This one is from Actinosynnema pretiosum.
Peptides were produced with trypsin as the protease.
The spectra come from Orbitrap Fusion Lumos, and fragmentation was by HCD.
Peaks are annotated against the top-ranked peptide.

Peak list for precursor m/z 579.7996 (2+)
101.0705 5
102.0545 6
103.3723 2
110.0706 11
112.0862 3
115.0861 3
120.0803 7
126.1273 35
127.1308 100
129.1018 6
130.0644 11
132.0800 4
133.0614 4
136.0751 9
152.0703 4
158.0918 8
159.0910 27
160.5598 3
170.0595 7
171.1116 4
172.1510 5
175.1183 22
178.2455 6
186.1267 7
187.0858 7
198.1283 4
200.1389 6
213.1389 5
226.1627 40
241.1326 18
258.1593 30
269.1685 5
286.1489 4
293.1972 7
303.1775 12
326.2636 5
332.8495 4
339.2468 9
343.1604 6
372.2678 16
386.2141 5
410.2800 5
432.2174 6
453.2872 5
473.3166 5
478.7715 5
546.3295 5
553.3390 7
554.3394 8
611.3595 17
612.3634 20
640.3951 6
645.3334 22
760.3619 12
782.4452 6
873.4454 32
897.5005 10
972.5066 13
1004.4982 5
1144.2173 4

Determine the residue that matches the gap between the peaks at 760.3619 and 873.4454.
The peaks are 113.0835 apart, matching leucine or isoleucine (L/I) with residue mass 113.0841.

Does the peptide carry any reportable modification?
None to report.

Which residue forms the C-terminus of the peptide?
R = arginine.

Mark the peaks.
  175.12 y(1) +R
  303.18 y(3) +GA
  432.22 y(4) +E
  645.33 y(6) +NV
  760.36 y(7) +D
  873.45 y(8) +L
  972.51 y(9) +V
  158.09 y(1)-NH3
  286.15 y(3)-NH3
  258.16 a(2)
  343.16 int LDN
  102.05 imm. E
  112.09 imm. R-NH3
  159.09 imm. W

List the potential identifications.
WVLDNVEGAR
Match confidence: 99%